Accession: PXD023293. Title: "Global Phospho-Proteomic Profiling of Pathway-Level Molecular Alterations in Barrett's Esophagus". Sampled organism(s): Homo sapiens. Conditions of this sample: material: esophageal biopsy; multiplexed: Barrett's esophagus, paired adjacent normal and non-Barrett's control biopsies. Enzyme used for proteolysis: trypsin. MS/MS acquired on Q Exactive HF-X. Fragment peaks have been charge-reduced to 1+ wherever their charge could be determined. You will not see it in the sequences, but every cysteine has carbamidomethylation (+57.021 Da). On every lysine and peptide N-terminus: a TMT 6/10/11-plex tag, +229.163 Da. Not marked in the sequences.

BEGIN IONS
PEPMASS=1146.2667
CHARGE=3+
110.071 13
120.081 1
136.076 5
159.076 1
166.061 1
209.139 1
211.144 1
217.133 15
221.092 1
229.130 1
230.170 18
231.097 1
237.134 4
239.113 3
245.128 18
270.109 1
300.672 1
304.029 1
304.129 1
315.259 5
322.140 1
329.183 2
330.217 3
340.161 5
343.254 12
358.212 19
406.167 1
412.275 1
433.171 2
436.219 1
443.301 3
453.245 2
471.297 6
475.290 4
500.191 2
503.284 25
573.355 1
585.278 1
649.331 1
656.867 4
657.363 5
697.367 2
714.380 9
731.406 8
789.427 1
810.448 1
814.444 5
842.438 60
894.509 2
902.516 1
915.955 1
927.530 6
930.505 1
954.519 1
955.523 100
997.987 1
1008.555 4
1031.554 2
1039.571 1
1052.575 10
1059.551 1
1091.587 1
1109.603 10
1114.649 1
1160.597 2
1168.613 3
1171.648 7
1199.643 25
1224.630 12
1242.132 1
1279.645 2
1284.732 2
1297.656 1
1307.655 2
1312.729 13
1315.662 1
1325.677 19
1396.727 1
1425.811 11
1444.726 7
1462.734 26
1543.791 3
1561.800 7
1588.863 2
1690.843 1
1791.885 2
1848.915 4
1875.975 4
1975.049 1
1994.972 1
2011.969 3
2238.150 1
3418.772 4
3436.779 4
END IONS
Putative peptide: LCPGGQLPFLLYGTEVHTDTNKIEEF
ID confidence: secure
Mods: only the fixed ones
Calculated mass: 3435.7790 Da
Precursor error: -0.2 ppm
Explained intensity: 89%
Cleavages seen: 20 of 25
Protein match: Chloride intracellular channel protein 1 (CLIC1, O00299)
Protein positions: 58-83
Species: Homo sapiens
Precursor neutral mass: 3435.778 Da
Termini: one end was not made by the enzyme
Residues whose order the peaks leave open: P3-G4, K22-F26
Annotated peaks:
y5	894.509
y6	1008.555
y7	1109.603
y8	1224.630
y9	1325.677
y10	1462.734
y11	1561.800
y12	1690.843
y13	1791.885
y14	1848.915
y15	2011.969
y17	2238.150
b1	343.254
b2	503.284
b4	657.363
b5	714.380
b6	842.438
b7	955.523
b8	1052.575
b9	1199.643
b10	1312.729
b11	1425.811
b12	1588.863
b15	1875.975
b16	1975.049
y7-H2O	1091.587
y10-H2O	1444.726
y11-H2O	1543.791
y14-H2O++	915.955
y15-NH3++	997.987
a1	315.259
a2	475.290
a6	814.444
a7	927.530
a9	1171.648
a10	1284.732
parent	3436.779
internal GT	159.076
internal VH-CO	209.139
internal LP	211.144
internal PF-CO	217.133
internal YG	221.092
internal TE	231.097
internal VH	237.134
internal HT	239.113
internal PF	245.128
internal YGT-H2O	304.129
internal YGT	322.140
internal PGGQ	340.161
internal LPF	358.212
internal PGGQL	453.245
internal LPFL	471.297
internal TNK	573.355
imm H	110.071
imm F	120.081
imm Y	136.076
whole tag	230.170